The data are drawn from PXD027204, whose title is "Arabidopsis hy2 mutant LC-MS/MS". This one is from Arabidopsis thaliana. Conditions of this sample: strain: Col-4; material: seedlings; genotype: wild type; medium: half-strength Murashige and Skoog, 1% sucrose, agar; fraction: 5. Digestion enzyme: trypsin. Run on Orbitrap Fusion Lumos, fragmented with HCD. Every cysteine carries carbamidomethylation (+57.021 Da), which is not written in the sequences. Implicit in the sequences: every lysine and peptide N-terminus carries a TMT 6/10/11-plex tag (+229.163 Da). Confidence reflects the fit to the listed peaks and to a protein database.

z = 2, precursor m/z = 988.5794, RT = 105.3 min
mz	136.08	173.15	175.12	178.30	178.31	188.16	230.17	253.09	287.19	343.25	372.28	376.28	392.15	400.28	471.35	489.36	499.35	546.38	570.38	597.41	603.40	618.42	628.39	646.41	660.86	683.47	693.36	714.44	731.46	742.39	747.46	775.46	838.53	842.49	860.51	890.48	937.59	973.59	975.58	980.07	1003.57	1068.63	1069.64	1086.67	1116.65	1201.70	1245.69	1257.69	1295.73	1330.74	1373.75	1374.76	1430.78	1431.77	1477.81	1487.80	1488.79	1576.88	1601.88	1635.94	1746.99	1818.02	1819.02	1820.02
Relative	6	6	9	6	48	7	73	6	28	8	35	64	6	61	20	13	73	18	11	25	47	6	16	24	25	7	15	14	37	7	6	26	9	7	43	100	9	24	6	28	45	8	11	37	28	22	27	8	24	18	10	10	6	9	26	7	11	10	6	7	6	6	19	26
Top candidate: GLVFEDLLEQGGLK
P(correct): 99%
PTMs: only the fixed ones | Formula: C85[13C]8H152N18[15N]2O26 | Calculated monoisotopic mass: 1975.1396 Da | Explained intensity: 76% | Cleavages seen: 13 of 13 | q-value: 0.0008 | Precursor neutral mass: 1975.144 Da | Peptide ends: one end was not made by the enzyme | Residues whose order the peaks leave open: none
Annotated peaks: intact tag 230.17; b1 287.19; a2 372.28; y1 376.28; internal-FED 392.15; b2 400.28; a3 471.35; y2 489.36; b3 499.35; y3 546.38; y4 603.40; a4 618.42; b4 646.41; y5-NH3 714.44; y5 731.46; a5 747.46; b5 775.46; y6-H2O 842.49; y6 860.51; b6 890.48; y7 973.59; a7 975.58; precursor-NH3(2+) 980.07; b7 1003.57; y8-NH3 1069.64; y8 1086.67; b8 1116.65; y9 1201.70; b9 1245.69; y10 1330.74; b10 1373.75; b10 iso1 1374.76; b11 1430.78; b11 iso1 1431.77; y11 1477.81; b12 1487.80; b12 iso1 1488.79; y12 1576.88